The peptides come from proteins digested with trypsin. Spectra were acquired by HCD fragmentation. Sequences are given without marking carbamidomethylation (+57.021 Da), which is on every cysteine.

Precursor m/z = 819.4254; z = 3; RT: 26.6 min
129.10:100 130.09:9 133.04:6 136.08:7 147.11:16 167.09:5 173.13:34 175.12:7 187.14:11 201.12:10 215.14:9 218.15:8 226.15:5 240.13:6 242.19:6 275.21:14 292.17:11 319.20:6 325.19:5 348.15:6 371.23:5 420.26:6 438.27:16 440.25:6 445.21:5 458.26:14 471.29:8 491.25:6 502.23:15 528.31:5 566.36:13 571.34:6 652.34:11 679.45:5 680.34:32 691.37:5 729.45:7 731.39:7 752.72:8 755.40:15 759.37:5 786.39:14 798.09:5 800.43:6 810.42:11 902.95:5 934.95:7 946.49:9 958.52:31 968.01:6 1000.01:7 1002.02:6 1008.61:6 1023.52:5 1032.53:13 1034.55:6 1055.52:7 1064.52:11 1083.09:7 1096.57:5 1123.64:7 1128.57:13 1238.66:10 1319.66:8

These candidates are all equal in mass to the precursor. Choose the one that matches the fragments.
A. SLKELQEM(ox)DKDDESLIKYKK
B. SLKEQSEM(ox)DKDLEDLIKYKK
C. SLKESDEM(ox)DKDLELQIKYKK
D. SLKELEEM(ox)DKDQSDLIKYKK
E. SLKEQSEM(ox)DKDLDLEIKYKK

A, sequence SLKELQEM(ox)DKDDESLIKYKK.

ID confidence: 99%
Peak labels: 129.10 = y1-H2O, 130.09 = y1-NH3, 136.08 = imm Y, 147.11 = y1, 173.13 = a2, 201.12 = b2, 275.21 = y2, 371.23 = internal LKE, 420.26 = y3-H2O, 438.27 = y3, 440.25 = b4-H2O, 458.26 = b4, 566.36 = y4, 571.34 = b5, 679.45 = y5, 752.72 = y18^3, 798.09 = precursor-CH4SO^3, 934.95 = y15-NH3^2, 968.01 = y16-CH4SO^2, 1000.01 = y16^2, 1008.61 = y8, 1032.53 = y17-CH4SO^2, 1055.52 = y17-H2O^2, 1064.52 = y17^2, 1096.57 = y18-CH4SO^2, 1123.64 = y9, 1128.57 = y18^2, 1238.66 = y10